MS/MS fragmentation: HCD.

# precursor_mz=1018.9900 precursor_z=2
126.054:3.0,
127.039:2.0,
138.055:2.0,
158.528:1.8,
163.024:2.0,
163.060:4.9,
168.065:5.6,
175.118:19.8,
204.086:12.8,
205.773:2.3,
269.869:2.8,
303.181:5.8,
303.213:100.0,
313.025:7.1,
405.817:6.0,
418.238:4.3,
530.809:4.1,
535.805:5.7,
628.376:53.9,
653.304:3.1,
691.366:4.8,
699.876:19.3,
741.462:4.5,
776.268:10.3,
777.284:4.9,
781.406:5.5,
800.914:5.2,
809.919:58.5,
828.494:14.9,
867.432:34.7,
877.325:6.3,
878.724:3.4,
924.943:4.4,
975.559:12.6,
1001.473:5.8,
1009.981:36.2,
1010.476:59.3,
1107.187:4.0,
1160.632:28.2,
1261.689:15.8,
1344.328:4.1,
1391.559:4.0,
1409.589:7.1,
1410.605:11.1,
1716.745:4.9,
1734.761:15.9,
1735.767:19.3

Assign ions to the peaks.
175.118 [y1 +R]; 303.213 [y2 +K]; 418.238 [y3 +D]; 628.376 [y5 +PI]; 741.462 [y6 +L]; 828.494 [y7 +S]; 975.559 [y8 +F]; 1160.632 [y10 +GQ]; 1261.689 [y11 +T]; 699.876 [y12 2+ +H]; 781.406 [y13 2+ +Y]; 809.919 [y14 2+ +G]; 867.432 [y15 2+ +N[+0.9840]]; 924.943 [y16 2+ +D]; 877.325 [b8]; 1409.589 [b13]; 1734.761 [b16 +PID]; 691.366 [y12-NH3 2+]; 800.914 [y14-H2O 2+]; 1716.745 [b16-H2O]; 1009.981 [parent-H2O 2+]; 1010.476 [parent-NH3 2+]; 1735.767 [b16 isotope]

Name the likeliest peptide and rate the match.
TSDN[+0.9840]GYHTGQFSLPIDKR
Estimated confidence: 0.99
Competing matches: none found

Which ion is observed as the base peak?
m/z 303.213 corresponds to y2, i.e. the last 2 residues (KR), charge 1+.

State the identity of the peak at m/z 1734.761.
That's b16 at m/z 1734.761, in other words the first 16 residues (TSDNGYHTGQFSLPID), charge 1+.

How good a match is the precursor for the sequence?
Theory gives m/z 1018.9872; the error is then +2.7 ppm.

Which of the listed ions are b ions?
b8, b13 and b16.